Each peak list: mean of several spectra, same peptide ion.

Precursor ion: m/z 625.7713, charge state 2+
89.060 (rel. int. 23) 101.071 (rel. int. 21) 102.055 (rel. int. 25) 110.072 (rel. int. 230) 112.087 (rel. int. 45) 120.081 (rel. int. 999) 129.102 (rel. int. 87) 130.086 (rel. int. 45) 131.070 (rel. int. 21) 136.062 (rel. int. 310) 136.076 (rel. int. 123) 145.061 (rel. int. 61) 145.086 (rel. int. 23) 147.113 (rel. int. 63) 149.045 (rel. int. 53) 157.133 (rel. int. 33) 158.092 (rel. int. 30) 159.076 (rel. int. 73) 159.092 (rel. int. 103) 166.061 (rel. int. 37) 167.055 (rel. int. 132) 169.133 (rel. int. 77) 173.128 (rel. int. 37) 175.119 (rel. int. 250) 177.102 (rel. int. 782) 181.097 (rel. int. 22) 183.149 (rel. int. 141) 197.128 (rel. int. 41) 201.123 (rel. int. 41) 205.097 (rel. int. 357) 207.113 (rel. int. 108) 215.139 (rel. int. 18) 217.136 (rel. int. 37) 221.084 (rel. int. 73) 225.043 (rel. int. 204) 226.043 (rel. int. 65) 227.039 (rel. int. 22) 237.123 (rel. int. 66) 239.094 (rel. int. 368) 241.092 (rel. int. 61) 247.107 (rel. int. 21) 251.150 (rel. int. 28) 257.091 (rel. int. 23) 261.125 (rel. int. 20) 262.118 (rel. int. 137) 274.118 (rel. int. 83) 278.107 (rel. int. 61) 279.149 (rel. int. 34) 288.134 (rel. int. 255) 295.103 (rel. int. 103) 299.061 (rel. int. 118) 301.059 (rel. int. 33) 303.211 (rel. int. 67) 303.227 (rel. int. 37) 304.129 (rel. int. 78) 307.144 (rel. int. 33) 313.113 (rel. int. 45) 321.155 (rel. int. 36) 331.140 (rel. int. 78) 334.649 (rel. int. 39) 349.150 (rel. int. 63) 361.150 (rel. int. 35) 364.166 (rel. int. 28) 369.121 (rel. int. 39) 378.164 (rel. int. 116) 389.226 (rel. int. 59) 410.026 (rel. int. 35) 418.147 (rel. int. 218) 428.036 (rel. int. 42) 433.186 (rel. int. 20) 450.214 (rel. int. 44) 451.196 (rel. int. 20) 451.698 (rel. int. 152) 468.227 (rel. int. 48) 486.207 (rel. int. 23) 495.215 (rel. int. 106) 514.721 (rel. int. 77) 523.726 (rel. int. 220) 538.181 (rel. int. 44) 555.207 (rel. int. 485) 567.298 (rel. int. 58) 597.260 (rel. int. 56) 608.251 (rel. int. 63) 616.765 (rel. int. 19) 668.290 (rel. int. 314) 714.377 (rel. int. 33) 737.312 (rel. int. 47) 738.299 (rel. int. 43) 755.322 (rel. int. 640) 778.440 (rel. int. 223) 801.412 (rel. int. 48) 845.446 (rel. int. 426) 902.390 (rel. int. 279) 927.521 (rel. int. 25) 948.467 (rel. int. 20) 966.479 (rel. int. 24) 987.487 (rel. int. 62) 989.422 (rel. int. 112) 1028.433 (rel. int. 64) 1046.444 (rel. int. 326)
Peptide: GFGSFSLHY(+79.97)R (secure)
Mods: phosphorylation on Y9
Chemical formula: C55H76N15O17P
Calculated mass: 1249.5281 Da
Explained intensity: 58%
Bonds covered: 9 of 9
Protein match: Integration host factor subunit beta (ihfB, P0A6Y1)
Position in protein: 47-56
Peak identities: 175.119 (y1 +R), 418.147 (y2 +Y(+79.97)), 555.207 (y3 +H), 668.290 (y4 +L), 755.322 (y5 +S), 378.164 (y5++), 902.390 (y6 +F), 451.698 (y6++), 989.422 (y7 +S), 495.215 (y7++), 1046.444 (y8 +G), 523.726 (y8++), 597.260 (y9++ +F), 205.097 (b2 +GF), 262.118 (b3 +G), 349.150 (b4 +S), 158.092 (y1-NH3), 538.181 (y3-NH3), 737.312 (y5-H2O), 738.299 (y5-NH3), 486.207 (y7-H2O++), 1028.433 (y8-H2O), 514.721 (y8-H2O++), 331.140 (b4-H2O), 177.102 (a2), 321.155 (a4), 616.765 (precursor-H2O++), 145.061 (internal GS), 173.128 (internal SL-CO), 201.123 (internal SL), 251.150 (internal LH), 110.072 (imm(H)), 112.087 (imm(R-NH3)), 120.081 (imm(F)), 136.076 (imm(Y))

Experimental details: The sample was taken from Escherichia coli. Ions fragmented via HCD.